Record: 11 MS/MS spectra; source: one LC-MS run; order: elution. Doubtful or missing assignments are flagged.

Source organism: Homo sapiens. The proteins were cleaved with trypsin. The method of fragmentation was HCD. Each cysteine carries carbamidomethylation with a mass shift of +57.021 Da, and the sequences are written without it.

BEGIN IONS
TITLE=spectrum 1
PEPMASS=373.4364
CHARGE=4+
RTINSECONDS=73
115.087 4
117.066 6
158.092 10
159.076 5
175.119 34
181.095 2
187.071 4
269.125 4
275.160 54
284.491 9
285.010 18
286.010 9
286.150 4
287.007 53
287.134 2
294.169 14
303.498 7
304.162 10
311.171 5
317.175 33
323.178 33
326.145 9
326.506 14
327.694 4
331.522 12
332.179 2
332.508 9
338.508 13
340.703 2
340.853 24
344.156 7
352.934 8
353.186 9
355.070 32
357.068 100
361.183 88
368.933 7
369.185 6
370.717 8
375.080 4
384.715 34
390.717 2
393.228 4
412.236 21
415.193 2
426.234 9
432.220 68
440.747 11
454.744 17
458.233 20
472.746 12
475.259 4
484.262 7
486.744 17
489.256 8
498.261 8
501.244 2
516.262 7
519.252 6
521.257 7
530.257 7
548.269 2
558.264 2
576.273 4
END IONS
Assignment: GGR(+28.03)GGGR(+28.03)GGM(+15.99)GSAGER
ID confidence: 80%
Observed mass: 1489.716 Da
Peaks accounted for:
158.092,y1-NH3
175.119,y1
181.095,y3++
286.150,y2-H2O
287.134,y2-NH3
304.162,y2
327.694,b7++
344.156,y3-NH3
361.183,y3
368.933,prec-H2O++++
369.185,prec-H2O++++ M+1
384.715,b9++
415.193,y4-NH3
432.220,y4
458.233,b10++
486.744,b11++
501.244,y5-H2O
519.252,y5
521.257,b12-H2O++
530.257,b12++
558.264,y6-H2O
576.273,y6

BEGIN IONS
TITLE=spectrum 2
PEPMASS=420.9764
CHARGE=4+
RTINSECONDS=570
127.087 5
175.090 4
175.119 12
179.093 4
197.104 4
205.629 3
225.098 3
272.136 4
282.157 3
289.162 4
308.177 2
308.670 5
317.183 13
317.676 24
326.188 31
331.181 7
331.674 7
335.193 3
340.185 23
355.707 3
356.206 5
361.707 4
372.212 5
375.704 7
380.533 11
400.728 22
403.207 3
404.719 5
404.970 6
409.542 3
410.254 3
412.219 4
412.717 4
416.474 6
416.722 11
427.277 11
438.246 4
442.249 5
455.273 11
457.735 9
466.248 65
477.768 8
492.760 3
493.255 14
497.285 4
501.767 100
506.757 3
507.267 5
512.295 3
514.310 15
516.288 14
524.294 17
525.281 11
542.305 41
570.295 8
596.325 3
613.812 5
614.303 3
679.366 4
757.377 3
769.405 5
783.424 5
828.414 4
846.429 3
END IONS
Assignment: QR(+14.02)GVSHAMGGR(+14.02)GGINR
ID confidence: 85%
Formula: C67H117N29O20S
Calculated monoisotopic mass: 1679.8750 Da
Share of listed intensity explained: 72%
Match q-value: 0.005
Observed mass: 1679.876 Da
Peaks accounted for:
175.119,y1
197.104,SH-CO internal
225.098,SH internal
272.136,y2-NH3
282.157,b2-NH3
289.162,y2
331.181,b6-H2O++
331.674,b6-NH3++
335.193,y6-NH3++
340.185,b6++
356.206,b3
375.704,b7++
380.533,y11+++
400.728,y8++
409.542,y12+++
416.474,prec-H2O++++
416.722,prec-NH3++++
427.277,a4
438.246,b4-NH3
455.273,b4
457.735,y9-NH3++
466.248,y9++
493.255,y10-NH3++
501.767,y10++
514.310,a5
516.288,y5
524.294,b5-H2O
525.281,b5-NH3
542.305,b5
570.295,y11++
613.812,y12++
679.366,b6
783.424,y8-NH3

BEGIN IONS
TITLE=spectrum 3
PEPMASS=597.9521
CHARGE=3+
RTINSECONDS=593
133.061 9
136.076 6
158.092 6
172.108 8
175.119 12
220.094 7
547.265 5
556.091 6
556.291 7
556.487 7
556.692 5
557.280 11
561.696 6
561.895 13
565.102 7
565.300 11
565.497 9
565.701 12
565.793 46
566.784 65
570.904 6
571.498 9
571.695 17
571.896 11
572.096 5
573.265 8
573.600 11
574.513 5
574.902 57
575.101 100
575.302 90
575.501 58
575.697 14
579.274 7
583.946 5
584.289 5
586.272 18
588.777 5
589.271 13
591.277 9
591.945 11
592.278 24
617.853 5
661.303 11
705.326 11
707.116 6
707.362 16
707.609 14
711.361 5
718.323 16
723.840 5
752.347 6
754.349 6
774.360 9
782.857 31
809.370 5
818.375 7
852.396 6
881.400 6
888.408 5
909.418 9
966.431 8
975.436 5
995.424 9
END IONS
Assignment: GR(+14.02)GGPMGR(+14.02)GGYGGGGSGGGGR
ID confidence: 85%
Formula: C70H114N30O24S
Calculated monoisotopic mass: 1790.8343 Da
Share of listed intensity explained: 19%
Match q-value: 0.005
Observed mass: 1790.834 Da
Peaks accounted for:
136.076,immonium Y
158.092,y1-NH3
175.119,y1
547.265,y7
557.280,b12-H2O++
586.272,y8-H2O
591.945,prec-H2O+++
592.278,prec-NH3+++
661.303,y9
718.323,y10
723.840,b17++
752.347,b18++
754.349,y18++
782.857,y19++
809.370,b20++
995.424,y13

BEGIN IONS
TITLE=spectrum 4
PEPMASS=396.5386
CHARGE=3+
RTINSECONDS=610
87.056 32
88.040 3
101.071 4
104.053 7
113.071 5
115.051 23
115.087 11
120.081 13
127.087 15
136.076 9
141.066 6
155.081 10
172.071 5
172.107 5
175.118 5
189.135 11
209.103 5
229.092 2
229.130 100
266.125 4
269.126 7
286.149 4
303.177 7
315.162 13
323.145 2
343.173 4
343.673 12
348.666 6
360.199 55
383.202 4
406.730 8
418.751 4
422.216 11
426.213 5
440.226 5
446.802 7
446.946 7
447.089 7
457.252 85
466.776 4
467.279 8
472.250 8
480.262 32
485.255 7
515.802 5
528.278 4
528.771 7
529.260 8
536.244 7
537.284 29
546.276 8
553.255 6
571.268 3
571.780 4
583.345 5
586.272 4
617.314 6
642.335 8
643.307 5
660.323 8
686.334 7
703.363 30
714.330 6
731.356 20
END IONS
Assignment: GGNFR(+14.02)GGAPGNR(+14.02)
ID confidence: 90%
Formula: C49H78N20O15
Calculated monoisotopic mass: 1186.5956 Da
Share of listed intensity explained: 71%
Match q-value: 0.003
Observed mass: 1186.594 Da
Peaks accounted for:
87.056,a2
115.051,b2
120.081,immonium F
127.087,PG-CO internal
155.081,PG internal
172.071,GN internal
172.107,y1-NH3
189.135,y1
229.092,b3
229.130,y4++
269.126,PGN internal
286.149,y2-NH3
303.177,y2
343.173,y3-NH3
360.199,y3
406.730,y8++
440.226,y4-NH3
457.252,y4
480.262,y9++
528.771,y10-NH3++
537.284,y10++
546.276,b5
586.272,b6-NH3
642.335,y7
660.323,b7
703.363,a8
714.330,b8-NH3
731.356,b8

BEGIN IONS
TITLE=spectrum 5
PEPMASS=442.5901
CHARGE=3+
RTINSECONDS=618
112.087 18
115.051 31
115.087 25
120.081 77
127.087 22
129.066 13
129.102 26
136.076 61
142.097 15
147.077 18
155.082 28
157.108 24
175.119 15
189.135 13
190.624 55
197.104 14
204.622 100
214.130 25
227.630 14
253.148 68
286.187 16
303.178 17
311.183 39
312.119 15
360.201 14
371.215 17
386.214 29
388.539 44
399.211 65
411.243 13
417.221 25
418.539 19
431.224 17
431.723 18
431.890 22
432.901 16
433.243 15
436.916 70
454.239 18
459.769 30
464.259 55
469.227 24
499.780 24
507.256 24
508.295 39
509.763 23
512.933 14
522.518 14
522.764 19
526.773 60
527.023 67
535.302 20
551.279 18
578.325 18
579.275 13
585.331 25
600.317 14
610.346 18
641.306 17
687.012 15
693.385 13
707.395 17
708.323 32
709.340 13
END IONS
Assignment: RGPPPPPPGR(+14.02)GGR(+14.02)
ID confidence: 85%
Formula: C58H96N22O14
Calculated monoisotopic mass: 1324.7476 Da
Share of listed intensity explained: 30%
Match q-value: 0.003
Observed mass: 1324.748 Da
Peaks accounted for:
112.087,immonium R-NH3
189.135,y1
197.104,b2-NH3
204.622,b4++
214.130,b2
253.148,b5++
303.178,y3
311.183,b3
411.243,y8++
436.916,prec-NH3+++
459.769,y9++
499.780,y10-NH3++
508.295,y10++
585.331,y12++
610.346,y6-NH3
707.395,y7-NH3

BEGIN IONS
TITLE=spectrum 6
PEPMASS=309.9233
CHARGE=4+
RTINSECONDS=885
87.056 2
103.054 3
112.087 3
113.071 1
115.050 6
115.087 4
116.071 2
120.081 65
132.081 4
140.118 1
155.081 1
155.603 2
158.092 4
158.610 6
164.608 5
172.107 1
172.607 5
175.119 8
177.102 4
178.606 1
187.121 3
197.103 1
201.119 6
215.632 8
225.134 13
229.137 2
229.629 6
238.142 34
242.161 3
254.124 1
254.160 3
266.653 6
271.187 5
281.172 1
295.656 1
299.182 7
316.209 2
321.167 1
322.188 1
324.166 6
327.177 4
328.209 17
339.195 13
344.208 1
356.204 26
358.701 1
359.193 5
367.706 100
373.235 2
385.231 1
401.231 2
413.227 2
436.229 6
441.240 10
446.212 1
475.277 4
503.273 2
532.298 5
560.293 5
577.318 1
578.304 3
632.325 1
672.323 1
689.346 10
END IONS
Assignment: GR(+28.03)GGFGGR(+28.03)GGFR
ID confidence: 90%
Formula: C54H85N21O13
Calculated monoisotopic mass: 1235.6636 Da
Share of listed intensity explained: 68%
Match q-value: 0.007
Observed mass: 1235.664 Da
Peaks accounted for:
87.056,GG-CO internal
112.087,immonium R-NH3
113.071,b2-NH3++
115.050,GG internal
120.081,immonium F
158.092,y1-NH3
175.119,y1
178.606,b4++
225.134,b2-NH3
242.161,b2
271.187,a3
281.172,b3-H2O
299.182,b3
322.188,y2
328.209,a4
339.195,y6++
356.204,b4
359.193,y7-NH3++
367.706,y7++
401.231,b8++
436.229,y4
441.240,y8++
475.277,a5
503.273,b5
532.298,a6
560.293,b6

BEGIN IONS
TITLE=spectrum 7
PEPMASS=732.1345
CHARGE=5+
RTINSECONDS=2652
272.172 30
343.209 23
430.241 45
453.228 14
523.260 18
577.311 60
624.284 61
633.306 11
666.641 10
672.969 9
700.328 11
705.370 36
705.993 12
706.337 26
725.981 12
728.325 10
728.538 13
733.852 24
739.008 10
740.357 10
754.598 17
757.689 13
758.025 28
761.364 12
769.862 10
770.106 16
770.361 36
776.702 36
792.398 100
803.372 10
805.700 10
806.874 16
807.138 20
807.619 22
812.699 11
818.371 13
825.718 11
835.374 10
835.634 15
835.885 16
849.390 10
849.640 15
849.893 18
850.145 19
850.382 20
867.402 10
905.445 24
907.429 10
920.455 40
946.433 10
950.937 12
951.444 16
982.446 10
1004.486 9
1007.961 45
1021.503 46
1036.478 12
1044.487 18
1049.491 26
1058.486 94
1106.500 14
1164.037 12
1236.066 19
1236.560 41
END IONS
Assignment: GPANGFRGGYDGYRP(+15.99)SFSNTPNSGYTQSQFSAPR
ID confidence: 15%
Also possible: GP(+15.99)ANGFRGGYDGYRPSFSNTPNSGYTQSQFSAPR (prob. 15%)
Positional isomers that this scan does not fully resolve.
Observed mass: 3655.636 Da
Peaks accounted for for the first candidate:
272.172,y2
343.209,y3
430.241,y4
577.311,y5
672.969,b19+++
705.370,y6
728.538,prec-H2O^5
739.008,b21+++
740.357,b8-NH3
761.364,y14-H2O++
770.361,y14++
792.398,y7
920.455,y8
1004.486,y9-NH3
1021.503,y9
1106.500,y30+++
1164.037,y21-H2O++

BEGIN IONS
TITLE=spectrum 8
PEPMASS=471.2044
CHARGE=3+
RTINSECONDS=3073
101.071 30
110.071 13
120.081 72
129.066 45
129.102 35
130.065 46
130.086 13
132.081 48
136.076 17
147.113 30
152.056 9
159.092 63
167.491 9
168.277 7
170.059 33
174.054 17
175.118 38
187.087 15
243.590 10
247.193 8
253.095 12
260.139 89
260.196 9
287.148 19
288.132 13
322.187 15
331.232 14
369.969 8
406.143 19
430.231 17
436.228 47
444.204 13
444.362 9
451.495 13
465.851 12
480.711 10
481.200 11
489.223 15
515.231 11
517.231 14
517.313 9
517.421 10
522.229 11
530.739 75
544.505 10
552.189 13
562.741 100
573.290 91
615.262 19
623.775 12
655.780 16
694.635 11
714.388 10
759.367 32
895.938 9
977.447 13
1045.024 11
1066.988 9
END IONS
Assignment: TWM(+15.99)W(+31.99)WHNFR
ID confidence: 85%
Formula: C67H82N18O15S
Calculated monoisotopic mass: 1410.5928 Da
Share of listed intensity explained: 53%
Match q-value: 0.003
Observed mass: 1410.591 Da
Peaks accounted for:
110.071,immonium H
120.081,immonium F
159.092,immonium W
175.118,y1
260.139,a2
287.148,y4++
288.132,b2
322.187,y2
436.228,y3
480.711,y6-NH3++
489.223,y6++
530.739,y7-CH4SO++
552.189,WM(+15.99)W(+31.99) internal
562.741,y7++
573.290,y4
655.780,y8++
759.367,y5
977.447,y6

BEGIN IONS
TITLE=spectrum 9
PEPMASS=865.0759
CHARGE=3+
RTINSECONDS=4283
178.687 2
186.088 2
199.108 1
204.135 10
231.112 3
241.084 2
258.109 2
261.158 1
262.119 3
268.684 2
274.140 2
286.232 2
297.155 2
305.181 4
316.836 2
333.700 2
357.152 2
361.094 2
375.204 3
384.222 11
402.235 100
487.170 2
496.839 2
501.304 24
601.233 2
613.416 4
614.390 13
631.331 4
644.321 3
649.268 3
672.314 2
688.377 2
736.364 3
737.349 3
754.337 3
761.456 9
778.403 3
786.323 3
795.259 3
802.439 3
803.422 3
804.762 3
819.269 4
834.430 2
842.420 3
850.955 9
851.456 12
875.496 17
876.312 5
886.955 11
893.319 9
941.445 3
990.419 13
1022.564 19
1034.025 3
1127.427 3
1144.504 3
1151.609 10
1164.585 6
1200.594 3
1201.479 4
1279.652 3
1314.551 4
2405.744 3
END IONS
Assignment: GQGNW(+31.99)NM(+15.99)GPPGGLQEFNFIVPTGK
ID confidence: 85%
Formula: C115H169N31O36S
Calculated monoisotopic mass: 2592.2067 Da
Share of listed intensity explained: 72%
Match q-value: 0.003
Observed mass: 2592.206 Da
Peaks accounted for:
186.088,b2
199.108,PT internal
204.135,y2
258.109,QE internal
261.158,FI internal
262.119,FN internal
305.181,y3
357.152,b4
375.204,NFI internal
384.222,y4-H2O
402.235,y4
501.304,y5
614.390,y6
631.331,y11-H2O++
688.377,y12-NH3++
761.456,y7
802.439,y15++
819.269,b7-NH3
850.955,y16++
851.456,y16++ M+1
875.496,y8
893.319,b8
1022.564,y9
1127.427,b11-NH3
1151.609,y10
1201.479,b12
1279.652,y11
1314.551,b13

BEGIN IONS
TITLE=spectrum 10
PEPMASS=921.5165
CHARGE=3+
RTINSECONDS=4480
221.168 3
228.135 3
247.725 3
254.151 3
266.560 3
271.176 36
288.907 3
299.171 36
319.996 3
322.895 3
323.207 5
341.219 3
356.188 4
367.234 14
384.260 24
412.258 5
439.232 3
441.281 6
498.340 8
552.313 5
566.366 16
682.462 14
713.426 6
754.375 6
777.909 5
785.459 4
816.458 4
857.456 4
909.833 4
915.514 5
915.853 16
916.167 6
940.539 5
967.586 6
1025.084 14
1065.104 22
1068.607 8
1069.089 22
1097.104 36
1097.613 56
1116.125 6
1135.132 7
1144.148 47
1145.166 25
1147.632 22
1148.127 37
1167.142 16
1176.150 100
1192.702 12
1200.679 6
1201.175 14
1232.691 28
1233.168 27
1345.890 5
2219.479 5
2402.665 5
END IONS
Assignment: AGGLLGTGSGLNLR(+28.03)M(+15.99)AGPQGLDLAPILR
ID confidence: 35%
Observed mass: 2761.528 Da
Peaks accounted for:
228.135,LN internal
271.176,y2-NH3
299.171,b4
341.219,LNL internal
384.260,y3-NH3
412.258,b5
498.340,y4
552.313,b7-H2O
682.462,y6
915.514,prec-H2O+++
915.853,prec-NH3+++
967.586,y9
1025.084,y19++
1068.607,y20++
1097.104,y21++
1097.613,y21++ M+1
1144.148,y23-CH4SO++
1147.632,y22++
1148.127,y22++ M+1
1167.142,y23-H2O++
1176.150,y23++
1192.702,y11
1232.691,y24++

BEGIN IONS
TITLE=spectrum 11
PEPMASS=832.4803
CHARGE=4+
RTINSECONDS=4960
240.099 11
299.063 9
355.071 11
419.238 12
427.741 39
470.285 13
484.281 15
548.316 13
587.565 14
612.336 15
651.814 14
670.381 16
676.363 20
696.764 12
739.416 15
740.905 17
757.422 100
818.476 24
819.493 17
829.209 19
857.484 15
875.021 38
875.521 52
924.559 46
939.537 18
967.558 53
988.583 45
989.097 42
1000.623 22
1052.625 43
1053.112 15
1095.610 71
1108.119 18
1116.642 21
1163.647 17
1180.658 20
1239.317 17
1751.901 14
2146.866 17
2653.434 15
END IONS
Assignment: TLR(+28.03)SPSSPLQQQQVLSILHANPQLLAAFIK
ID confidence: 35%
Observed mass: 3325.892 Da
Peaks accounted for:
427.741,b8++
484.281,b9++
548.316,b10++
612.336,b11++
670.381,b6
676.363,b12++
739.416,b7-H2O
757.422,b7
818.476,y15++
857.484,y23+++
875.021,y16++
875.521,y16++ M+1
924.559,y17++
967.558,b9
988.583,y18++
1000.623,y9
1052.625,y19++
1095.610,b10
1108.119,y20-NH3++
1116.642,y20++
1180.658,y21++